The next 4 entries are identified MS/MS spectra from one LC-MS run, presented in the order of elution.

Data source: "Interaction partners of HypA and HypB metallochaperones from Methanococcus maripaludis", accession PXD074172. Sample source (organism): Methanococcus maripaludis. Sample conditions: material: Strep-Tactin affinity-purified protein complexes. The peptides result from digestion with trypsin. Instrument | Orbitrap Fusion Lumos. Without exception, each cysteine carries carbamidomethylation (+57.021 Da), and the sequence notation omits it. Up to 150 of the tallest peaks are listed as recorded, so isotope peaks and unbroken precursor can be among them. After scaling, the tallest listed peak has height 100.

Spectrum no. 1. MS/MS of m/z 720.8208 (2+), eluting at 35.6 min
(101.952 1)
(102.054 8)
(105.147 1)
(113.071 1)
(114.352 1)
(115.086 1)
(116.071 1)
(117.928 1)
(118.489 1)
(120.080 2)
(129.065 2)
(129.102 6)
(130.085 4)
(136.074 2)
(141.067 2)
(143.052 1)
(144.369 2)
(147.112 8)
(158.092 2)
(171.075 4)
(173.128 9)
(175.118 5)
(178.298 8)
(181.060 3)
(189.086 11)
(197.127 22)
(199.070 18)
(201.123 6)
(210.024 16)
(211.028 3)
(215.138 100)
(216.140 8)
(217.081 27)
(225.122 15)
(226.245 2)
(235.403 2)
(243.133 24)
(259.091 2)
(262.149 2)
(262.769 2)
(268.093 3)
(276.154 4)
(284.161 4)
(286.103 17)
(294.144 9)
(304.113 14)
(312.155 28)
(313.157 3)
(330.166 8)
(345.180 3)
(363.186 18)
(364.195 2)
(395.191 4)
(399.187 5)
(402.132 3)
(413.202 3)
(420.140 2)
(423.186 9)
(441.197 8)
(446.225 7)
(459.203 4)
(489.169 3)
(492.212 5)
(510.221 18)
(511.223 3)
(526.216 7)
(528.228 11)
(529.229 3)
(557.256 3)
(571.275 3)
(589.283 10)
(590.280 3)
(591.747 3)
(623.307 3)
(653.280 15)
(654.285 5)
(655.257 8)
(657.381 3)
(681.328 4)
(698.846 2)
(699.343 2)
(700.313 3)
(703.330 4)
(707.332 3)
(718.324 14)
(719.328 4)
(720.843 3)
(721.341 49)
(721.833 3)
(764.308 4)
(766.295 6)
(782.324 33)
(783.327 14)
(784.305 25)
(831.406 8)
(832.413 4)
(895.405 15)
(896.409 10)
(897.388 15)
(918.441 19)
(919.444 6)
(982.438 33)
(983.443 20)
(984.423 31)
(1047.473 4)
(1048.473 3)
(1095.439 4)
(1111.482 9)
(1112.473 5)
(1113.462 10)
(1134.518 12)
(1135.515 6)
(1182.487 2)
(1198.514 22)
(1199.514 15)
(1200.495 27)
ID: ELSESIEE[+14.0157]M[+15.9949]SEK
How sure: probable
Also possible: none
Fragment ions:
102.054: a1
129.102: y1-H2O
130.085: y1-NH3
147.112: y1
173.128: internal-LS-CO
189.086: internal-SE-CO
199.070: internal-SE-H2O
201.123: internal-LS
215.138: a2
216.140: a2 13C
217.081: internal-SE
225.122: b2-H2O
243.133: b2
276.154: y2
286.103: internal-SES-H2O
304.113: internal-SES
312.155: b3-H2O
313.157: b3-H2O 13C
330.166: b3
345.180: y3-H2O
363.186: y3
402.132: internal-EE[+14.0157]M[+15.9949]-H2O
420.140: internal-EE[+14.0157]M[+15.9949]
441.197: b4-H2O
446.225: y4-CH4SO
459.203: b4
492.212: y4-H2O
510.221: y4
511.223: y4 13C
528.228: b5-H2O
529.229: b5-H2O 13C
589.283: y5-CH4SO
653.280: y5
654.285: y5 13C
718.324: y6-CH4SO
719.328: y6-CH4SO 13C
764.308: y6-H2O
782.324: y6
783.327: y6 13C
831.406: y7-CH4SO
832.413: y7-CH4SO 13C
895.405: y7
896.409: y7 13C
918.441: y8-CH4SO
919.444: y8-CH4SO 13C
982.438: y8
983.443: y8 13C
1111.482: y9
1134.518: y10-CH4SO
1135.515: y10-CH4SO 13C
1198.514: y10
1199.514: y10 13C

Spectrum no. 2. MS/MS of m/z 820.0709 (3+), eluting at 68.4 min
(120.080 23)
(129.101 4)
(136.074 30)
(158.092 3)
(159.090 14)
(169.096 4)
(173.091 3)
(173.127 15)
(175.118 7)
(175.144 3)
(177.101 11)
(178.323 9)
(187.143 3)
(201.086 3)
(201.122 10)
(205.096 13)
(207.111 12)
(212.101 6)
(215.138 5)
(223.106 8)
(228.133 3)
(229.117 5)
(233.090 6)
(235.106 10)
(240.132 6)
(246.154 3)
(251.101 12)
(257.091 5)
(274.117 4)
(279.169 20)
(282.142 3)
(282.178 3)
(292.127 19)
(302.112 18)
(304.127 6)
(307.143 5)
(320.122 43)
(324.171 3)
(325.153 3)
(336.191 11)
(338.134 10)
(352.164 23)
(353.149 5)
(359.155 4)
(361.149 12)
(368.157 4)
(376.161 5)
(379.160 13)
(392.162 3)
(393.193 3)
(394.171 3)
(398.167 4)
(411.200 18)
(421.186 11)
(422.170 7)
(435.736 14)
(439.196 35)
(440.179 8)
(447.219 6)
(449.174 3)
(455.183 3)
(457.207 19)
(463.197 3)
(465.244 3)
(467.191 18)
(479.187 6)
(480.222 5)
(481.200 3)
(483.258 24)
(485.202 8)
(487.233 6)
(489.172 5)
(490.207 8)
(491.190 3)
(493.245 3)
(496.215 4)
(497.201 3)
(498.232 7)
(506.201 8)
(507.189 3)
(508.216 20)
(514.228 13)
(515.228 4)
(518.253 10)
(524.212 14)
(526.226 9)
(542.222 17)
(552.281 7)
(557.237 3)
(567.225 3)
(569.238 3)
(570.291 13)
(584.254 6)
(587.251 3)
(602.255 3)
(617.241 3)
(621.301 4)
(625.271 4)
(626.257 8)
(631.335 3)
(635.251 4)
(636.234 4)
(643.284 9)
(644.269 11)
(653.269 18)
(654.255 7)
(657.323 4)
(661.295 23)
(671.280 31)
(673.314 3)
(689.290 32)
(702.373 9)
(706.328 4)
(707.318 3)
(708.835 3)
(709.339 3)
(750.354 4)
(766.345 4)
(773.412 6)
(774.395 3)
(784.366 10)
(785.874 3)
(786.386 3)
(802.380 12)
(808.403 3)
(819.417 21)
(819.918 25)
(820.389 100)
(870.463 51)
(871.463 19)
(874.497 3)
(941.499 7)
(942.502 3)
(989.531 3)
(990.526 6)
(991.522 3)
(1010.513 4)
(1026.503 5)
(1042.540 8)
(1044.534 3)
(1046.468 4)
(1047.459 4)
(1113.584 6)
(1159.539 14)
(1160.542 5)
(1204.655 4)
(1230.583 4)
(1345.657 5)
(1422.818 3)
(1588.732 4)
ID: ASAESDEIKDLWATAPAAIAGQDK
How sure: probable
Also possible: none
Fragment ions:
129.101: y1-H2O
159.090: imm. W
212.101: b3-H2O
359.155: b4
435.736: y9^2+
447.219: y4
518.253: y5
631.335: y6
673.314: b12^2+
702.373: y7
708.835: b13^2+
709.339: b13^2+ 13C
750.354: b14-H2O^2+
773.412: y8
785.874: b15-H2O^2+
870.463: y9
871.463: y9 13C
941.499: y10
942.502: y10 13C
1026.503: b21-NH3^2+
1042.540: y11
1046.468: b10
1113.584: y12
1159.539: b11
1160.542: b11 13C
1588.732: b15

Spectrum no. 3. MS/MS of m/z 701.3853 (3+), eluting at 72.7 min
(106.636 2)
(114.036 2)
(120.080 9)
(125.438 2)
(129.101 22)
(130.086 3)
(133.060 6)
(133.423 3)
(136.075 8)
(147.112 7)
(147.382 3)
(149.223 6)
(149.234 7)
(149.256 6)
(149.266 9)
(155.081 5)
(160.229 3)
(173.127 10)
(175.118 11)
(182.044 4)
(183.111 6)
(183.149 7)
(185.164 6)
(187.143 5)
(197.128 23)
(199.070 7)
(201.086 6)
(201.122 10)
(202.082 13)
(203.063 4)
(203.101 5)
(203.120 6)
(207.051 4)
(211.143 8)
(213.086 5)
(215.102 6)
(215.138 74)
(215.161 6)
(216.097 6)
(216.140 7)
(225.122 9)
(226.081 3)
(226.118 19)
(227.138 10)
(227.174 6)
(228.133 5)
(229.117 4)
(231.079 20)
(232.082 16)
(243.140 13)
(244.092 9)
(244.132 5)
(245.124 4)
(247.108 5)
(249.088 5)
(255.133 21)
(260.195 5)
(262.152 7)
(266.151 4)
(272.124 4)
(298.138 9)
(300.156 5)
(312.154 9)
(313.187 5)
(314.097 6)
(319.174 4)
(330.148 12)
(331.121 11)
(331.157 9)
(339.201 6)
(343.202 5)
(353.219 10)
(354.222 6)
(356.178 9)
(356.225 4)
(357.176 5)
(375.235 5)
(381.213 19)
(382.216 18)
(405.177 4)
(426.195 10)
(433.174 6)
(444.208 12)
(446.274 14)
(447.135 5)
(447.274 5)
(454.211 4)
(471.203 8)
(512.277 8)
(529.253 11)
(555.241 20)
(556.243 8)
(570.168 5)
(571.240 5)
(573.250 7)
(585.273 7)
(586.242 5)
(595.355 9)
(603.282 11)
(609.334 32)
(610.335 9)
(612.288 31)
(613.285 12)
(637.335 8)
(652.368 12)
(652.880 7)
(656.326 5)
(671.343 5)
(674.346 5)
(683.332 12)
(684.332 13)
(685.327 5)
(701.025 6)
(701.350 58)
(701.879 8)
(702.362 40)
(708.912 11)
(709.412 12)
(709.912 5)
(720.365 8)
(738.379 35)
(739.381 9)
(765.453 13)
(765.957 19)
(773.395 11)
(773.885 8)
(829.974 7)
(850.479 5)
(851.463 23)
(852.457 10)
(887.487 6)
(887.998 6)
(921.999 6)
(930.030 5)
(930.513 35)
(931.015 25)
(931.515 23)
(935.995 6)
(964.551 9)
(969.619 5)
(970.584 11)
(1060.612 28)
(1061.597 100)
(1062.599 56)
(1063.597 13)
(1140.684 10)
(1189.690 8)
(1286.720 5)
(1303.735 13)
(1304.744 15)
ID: EISNELLNKPLIQ[+0.9840]YAISR
How sure: secure
Also possible: none
Fragment ions:
136.075: imm. Y
173.127: internal-IS-CO
175.118: y1
183.111: internal-IS-H2O
183.149: internal-PL-CO
201.122: internal-IS
202.082: internal-SN
211.143: internal-PL
215.138: a2
216.097: internal-NE-CO
216.140: a2 13C
225.122: b2-H2O
226.081: internal-NE-H2O
227.174: internal-LL
228.133: internal-LN
244.092: internal-NE
245.124: y2-NH3
262.152: y2
312.154: b3-H2O
357.176: internal-NEL
375.235: y3
426.195: b4-H2O
444.208: b4
446.274: y4
447.274: y4 13C
512.277: b9-H2O^2+
555.241: b5-H2O
556.243: b5-H2O 13C
573.250: b5
595.355: y10^2+
609.334: y5
610.335: y5 13C
652.368: y11^2+
708.912: y12^2+
709.412: y12^2+ 13C
709.912: y12^2+ 13C2
720.365: y6-H2O
738.379: y6
739.381: y6 13C
765.453: y13^2+
765.957: y13^2+ 13C
829.974: y14^2+
851.463: y7
921.999: y16-NH3^2+
930.513: y16^2+
931.015: y16^2+ 13C
931.515: y16^2+ 13C2
964.551: y8
1061.597: y9
1062.599: y9 13C
1063.597: y9 13C2
1189.690: y10
1286.720: y11-NH3
1303.735: y11
1304.744: y11 13C

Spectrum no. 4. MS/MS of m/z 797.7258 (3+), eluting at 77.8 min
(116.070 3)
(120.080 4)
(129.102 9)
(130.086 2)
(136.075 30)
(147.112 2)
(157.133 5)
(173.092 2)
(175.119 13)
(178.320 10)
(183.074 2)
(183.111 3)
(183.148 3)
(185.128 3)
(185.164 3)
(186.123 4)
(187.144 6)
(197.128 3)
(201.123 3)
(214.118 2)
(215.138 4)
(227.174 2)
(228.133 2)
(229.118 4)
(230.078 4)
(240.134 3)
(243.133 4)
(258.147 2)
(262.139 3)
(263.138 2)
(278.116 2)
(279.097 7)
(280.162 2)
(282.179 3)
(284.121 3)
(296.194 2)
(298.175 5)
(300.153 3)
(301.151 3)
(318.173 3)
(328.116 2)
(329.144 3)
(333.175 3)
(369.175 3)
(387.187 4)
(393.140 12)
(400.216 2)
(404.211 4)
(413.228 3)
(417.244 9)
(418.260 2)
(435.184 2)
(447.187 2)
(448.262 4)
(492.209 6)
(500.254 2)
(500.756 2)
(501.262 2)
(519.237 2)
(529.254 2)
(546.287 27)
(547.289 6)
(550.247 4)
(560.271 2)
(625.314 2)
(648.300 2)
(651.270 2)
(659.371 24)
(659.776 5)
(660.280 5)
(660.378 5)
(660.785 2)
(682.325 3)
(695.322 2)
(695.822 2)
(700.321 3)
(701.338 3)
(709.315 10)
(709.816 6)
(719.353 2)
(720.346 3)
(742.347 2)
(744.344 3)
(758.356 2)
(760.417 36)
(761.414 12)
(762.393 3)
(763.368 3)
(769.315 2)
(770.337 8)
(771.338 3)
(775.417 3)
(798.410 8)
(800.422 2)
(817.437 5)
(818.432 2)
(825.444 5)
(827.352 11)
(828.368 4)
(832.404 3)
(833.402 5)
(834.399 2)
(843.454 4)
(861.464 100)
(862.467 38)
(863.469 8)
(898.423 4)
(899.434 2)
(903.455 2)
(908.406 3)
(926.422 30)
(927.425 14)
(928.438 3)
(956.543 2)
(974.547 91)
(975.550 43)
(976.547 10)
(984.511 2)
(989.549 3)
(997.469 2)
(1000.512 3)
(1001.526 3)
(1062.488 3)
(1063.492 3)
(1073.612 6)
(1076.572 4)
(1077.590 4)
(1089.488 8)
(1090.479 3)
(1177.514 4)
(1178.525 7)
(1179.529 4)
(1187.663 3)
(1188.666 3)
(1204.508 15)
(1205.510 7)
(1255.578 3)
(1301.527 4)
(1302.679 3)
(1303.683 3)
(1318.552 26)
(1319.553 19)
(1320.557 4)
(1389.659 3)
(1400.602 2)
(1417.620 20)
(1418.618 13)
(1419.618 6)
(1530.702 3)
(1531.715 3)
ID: KEEYGYGVYDNVITTLEVE[+14.0157]R
How sure: probable
Also possible: none
Fragment ions:
136.075: imm. Y
175.119: y1
186.123: internal-NV-CO
187.144: internal-IT-CO
197.128: internal-IT-H2O
201.123: internal-EV-CO
214.118: internal-NV
215.138: internal-IT
229.118: internal-EV
230.078: internal-DN
240.134: b2-H2O
243.133: internal-LE
258.147: b2
263.138: internal-VY
279.097: internal-YD
301.151: y2-NH3
318.173: y2
329.144: internal-DNV
369.175: b3-H2O
387.187: b3
393.140: internal-YDN
400.216: y3-NH3
417.244: y3
435.184: internal-GVYD
492.209: internal-VYDN
529.254: y4-NH3
546.287: y4
547.289: y4 13C
550.247: b4
651.270: b11-NH3^2+
659.371: y5
659.776: b11^2+
660.280: b11^2+ 13C
660.378: y5 13C
660.785: b11^2+ 13C2
709.315: b12^2+
709.816: b12^2+ 13C
760.417: y6
761.414: y6 13C
770.337: b6
771.338: b6 13C
827.352: b7
843.454: y7-H2O
861.464: y7
862.467: y7 13C
863.469: y7 13C2
898.423: a8
899.434: a8 13C
908.406: b8-H2O
926.422: b8
927.425: b8 13C
956.543: y8-H2O
974.547: y8
975.550: y8 13C
976.547: y8 13C2
1073.612: y9
1089.488: b9
1187.663: y10
1188.666: y10 13C
1204.508: b10
1205.510: b10 13C
1301.527: b11-NH3
1302.679: y11
1303.683: y11 13C
1318.552: b11
1319.553: b11 13C
1320.557: b11 13C2
1400.602: b12-NH3
1417.620: b12
1418.618: b12 13C
1419.618: b12 13C2
1530.702: b13
1531.715: b13 13C